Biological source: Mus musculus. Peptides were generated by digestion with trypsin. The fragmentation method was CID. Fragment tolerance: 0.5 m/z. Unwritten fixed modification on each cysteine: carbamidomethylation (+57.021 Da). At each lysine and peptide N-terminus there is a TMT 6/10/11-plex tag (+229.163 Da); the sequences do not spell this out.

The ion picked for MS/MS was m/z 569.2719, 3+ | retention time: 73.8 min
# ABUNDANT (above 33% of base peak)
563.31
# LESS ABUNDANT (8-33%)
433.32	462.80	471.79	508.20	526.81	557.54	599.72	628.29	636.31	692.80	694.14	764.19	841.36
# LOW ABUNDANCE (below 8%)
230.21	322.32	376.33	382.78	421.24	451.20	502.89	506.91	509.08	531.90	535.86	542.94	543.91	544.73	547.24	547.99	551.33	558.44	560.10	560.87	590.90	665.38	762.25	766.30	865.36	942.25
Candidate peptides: {"EGDYFTQQGEFR": "99%"}
Molecular formula: C73[13C]4H109N18[15N]O25; Theoretical neutral mass: 1704.7947 Da; Bonds covered: 8 of 11; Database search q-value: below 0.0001
Interpreted peaks: 563.31 [p-H2O+++]; 508.20 [y4]; 471.79 [b6++]; 599.72 [b8++]; 636.31 [y5]; 526.81 [b7-H2O++]; 841.36 [b5]; 433.32 [y7++]; 462.80 [b6-H2O++]; 764.19 [y6]; 694.14 [b4]; 692.80 [b10++]; 628.29 [b9++]; 322.32 [y2]; 865.36 [y7]; 535.86 [b7++]; 590.90 [b8-H2O++]; 766.30 [b11++]; 942.25 [b6]; 451.20 [y3]; 382.78 [y6++]; 509.08 [y4 13C]; 506.91 [y8++]